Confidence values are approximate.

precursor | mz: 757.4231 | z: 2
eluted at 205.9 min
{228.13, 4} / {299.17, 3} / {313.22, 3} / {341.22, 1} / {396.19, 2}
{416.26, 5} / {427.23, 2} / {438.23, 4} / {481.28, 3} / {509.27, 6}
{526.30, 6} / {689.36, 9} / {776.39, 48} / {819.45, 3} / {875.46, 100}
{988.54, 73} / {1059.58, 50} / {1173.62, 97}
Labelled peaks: b3 at 228.13; internal-AIN at 299.17; a4 at 313.22; b4 at 341.22; y4 at 416.26; y9²⁺ at 438.23; b6-NH3 at 509.27; b6 at 526.30; y7 at 689.36; y8 at 776.39; y9 at 875.46; y10 at 988.54; y11 at 1059.58; y12 at 1173.62
Top hit: VGAINAIVSSADVAAR, probability 99%
Monoisotopic mass: 1512.8260 Da | Mass error: +3.7 ppm | Backbone bonds with an ion: 8 of 15 | Observed mass: 1512.832 Da | Residues whose order the peaks leave open: V1-A3, S10-D12, V13-R16

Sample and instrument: organism=Physcomitrium patens. Protein cleavage by trypsin. Measured on LTQ Orbitrap Velos.